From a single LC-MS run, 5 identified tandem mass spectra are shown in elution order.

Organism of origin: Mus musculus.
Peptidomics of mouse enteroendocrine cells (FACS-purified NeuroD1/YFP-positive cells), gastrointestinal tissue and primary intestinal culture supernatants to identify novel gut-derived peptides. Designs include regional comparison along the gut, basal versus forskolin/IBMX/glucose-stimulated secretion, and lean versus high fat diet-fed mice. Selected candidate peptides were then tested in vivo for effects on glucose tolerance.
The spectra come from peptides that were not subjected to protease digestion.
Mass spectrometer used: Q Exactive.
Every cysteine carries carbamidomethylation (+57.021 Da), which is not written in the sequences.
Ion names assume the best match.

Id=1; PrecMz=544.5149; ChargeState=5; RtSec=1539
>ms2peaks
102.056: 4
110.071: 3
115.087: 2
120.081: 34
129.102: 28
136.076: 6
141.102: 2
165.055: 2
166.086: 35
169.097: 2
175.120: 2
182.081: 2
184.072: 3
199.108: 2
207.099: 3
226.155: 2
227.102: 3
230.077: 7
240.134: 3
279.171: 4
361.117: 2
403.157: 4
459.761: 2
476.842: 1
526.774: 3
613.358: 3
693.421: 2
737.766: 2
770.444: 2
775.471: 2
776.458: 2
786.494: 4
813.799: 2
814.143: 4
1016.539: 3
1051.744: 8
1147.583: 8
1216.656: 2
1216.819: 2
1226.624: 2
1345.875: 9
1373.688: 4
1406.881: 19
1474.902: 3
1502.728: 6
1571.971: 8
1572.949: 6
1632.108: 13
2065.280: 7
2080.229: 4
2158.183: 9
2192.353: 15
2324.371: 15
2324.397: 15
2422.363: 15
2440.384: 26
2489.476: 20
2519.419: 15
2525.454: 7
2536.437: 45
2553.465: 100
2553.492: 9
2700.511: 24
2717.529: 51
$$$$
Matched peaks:
| m/z | ion |
|---|---|
| 166.09 | y1 |
| 279.17 | y2 |
| 1216.82 | y10 |
| 1345.88 | y11 |
| 1474.90 | y12 |
| 1571.97 | y13 |
| 786.49 | y13^2+ |
| 2489.48 | y21 |
| 230.08 | b2 |
| 361.12 | b3 |
| 1147.58 | b10 |
| 1373.69 | b12 |
| 1502.73 | b13 |
| 2440.38 | b21 |
| 814.14 | b21^3+ |
| 2553.47 | b22 |
| 1226.62 | b11-H2O |
| 2422.36 | b21-H2O |
| 2536.44 | b22-NH3 |
| 199.11 | TP internal |
| 227.10 | PE internal |
| 102.06 | imm(E) |
| 120.08 | imm(F) |
Candidate: NDMKVRKSSTPEEVKKRKKAVLF, 90%
Molecular formula: C119H208N36O34S
Precursor mass error: +0.2 ppm
Protein match: Cofilin-1 (Cfl1, P18760)
Taxon: Mus musculus
Neutral mass: 2717.538 Da

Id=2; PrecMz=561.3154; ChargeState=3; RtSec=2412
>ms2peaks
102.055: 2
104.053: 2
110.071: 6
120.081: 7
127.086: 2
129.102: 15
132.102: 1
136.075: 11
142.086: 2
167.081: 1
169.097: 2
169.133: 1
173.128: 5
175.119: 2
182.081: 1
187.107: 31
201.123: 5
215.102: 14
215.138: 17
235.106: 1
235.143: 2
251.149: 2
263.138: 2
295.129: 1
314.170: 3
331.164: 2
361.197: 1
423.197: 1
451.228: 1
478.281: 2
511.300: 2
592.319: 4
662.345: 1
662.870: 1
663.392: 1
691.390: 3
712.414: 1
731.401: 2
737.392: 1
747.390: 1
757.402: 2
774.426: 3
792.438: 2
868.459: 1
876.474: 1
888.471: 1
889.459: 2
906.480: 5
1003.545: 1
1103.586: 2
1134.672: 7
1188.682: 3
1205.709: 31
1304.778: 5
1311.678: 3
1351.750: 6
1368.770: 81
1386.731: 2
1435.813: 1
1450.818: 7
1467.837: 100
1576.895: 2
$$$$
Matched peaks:
| m/z | ion |
|---|---|
| 182.08 | y1 |
| 737.39 | y6 |
| 511.30 | y8^2+ |
| 1134.67 | y9 |
| 1205.71 | y10 |
| 1368.77 | y11 |
| 1467.84 | y12 |
| 215.10 | b2 |
| 314.17 | b3 |
| 876.47 | y7-NH3 |
| 1188.68 | y10-NH3 |
| 1351.75 | y11-NH3 |
| 1450.82 | y12-NH3 |
| 187.11 | a2 |
| 215.14 | TL internal |
| 235.11 | YA internal |
| 235.14 | VY-CO internal |
| 263.14 | VY internal |
| 136.08 | imm(Y) |
Candidate: DVVYALKRQGRTLY, 99%
Molecular formula: C76H124N22O21
Precursor mass error: -4.0 ppm
Neutral mass: 1680.924 Da

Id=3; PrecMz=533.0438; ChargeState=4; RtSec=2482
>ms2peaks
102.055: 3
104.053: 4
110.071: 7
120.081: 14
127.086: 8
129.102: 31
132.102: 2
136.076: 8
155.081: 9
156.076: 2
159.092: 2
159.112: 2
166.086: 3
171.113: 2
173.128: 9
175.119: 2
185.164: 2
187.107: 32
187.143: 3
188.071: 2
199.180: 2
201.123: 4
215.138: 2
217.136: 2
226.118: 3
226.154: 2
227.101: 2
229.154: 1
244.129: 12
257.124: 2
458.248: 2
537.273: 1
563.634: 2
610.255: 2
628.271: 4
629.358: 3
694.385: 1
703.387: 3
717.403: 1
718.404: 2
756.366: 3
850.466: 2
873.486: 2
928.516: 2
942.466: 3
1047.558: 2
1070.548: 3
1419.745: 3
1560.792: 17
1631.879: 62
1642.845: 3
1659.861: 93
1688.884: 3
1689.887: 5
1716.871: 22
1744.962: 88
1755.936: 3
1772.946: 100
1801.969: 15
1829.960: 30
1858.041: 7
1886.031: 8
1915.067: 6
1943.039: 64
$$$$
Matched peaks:
| m/z | ion |
|---|---|
| 187.11 | y2 |
| 244.13 | y3 |
| 628.27 | b5 |
| 756.37 | b6 |
| 942.47 | b8 |
| 1070.55 | b9 |
| 1560.79 | b13 |
| 1659.86 | b14 |
| 1772.95 | b15 |
| 1886.03 | b16 |
| 629.36 | b16^3+ |
| 1943.04 | b17 |
| 226.12 | y3-H2O |
| 610.26 | b5-H2O |
| 1642.85 | b14-NH3 |
| 1755.94 | b15-NH3 |
| 1858.04 | a16 |
| 127.09 | GP-CO internal |
| 155.08 | GP internal |
| 171.11 | IG internal |
| 136.08 | imm(Y) |
Candidate: (-17.03)-QCDKLKSVKGYRNVIIGPA, 99%
Molecular formula: C94H157N27O27S
Precursor mass error: -0.1 ppm
Protein match: Protein-glutamine gamma-glutamyltransferase 2 (Tgm2, P21981)
Taxon: Mus musculus
Neutral mass: 2128.146 Da

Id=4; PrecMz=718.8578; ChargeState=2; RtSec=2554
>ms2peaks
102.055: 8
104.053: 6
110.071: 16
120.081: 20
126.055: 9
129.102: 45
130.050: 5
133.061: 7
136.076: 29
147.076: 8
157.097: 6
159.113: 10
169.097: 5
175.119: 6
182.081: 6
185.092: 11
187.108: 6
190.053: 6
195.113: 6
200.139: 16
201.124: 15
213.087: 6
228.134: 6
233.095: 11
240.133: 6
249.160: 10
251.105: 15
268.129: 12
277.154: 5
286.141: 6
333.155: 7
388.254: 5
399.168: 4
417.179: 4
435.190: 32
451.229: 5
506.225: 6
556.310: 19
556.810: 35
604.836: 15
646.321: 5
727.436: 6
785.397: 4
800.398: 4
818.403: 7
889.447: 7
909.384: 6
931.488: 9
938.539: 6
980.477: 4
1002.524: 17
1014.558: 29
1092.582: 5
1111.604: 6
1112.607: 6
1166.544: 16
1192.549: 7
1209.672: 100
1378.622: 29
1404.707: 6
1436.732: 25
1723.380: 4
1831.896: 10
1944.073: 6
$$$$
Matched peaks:
| m/z | ion |
|---|---|
| 251.11 | y2 |
| 435.19 | y4 |
| 506.23 | y5 |
| 646.32 | b5 |
| 818.40 | b7 |
| 931.49 | b8 |
| 1002.52 | b9 |
| 233.10 | y2-H2O |
| 417.18 | y4-H2O |
| 800.40 | b7-H2O |
| 102.06 | imm(E) |
| 104.05 | imm(M) |
Candidate: M(+15.99)QKEITALAPSTM, 90%
Molecular formula: C60H105N15O21S2
Precursor mass error: -2.8 ppm
Neutral mass: 1435.701 Da

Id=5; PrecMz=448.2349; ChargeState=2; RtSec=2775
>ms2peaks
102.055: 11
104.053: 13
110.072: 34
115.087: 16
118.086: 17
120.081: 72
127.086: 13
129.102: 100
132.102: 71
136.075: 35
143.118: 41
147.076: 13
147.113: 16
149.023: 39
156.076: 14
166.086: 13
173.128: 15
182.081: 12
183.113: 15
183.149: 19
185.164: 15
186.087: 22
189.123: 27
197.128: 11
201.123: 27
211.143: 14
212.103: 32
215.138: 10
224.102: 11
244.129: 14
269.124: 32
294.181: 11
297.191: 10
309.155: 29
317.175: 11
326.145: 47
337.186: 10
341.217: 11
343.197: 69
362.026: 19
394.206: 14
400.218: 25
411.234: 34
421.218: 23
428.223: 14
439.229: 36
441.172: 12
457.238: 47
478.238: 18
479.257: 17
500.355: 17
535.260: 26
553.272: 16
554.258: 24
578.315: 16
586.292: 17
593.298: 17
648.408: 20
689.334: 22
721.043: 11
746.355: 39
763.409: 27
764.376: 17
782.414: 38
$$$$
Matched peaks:
| m/z | ion |
|---|---|
| 132.10 | y1 |
| 189.12 | y2 |
| 343.20 | y4 |
| 400.22 | y5 |
| 457.24 | y6 |
| 212.10 | b3 |
| 269.12 | b4 |
| 326.15 | b5 |
| 439.23 | b6 |
| 553.27 | b8 |
| 421.22 | b6-H2O |
| 478.24 | b7-H2O |
| 535.26 | b8-H2O |
| 689.33 | b10-H2O |
| 746.36 | b11-H2O |
| 411.23 | a6 |
Candidate: GGPGGLGGPGGL, 99%
Molecular formula: C38H62N12O13
Precursor mass error: -0.8 ppm
Neutral mass: 894.455 Da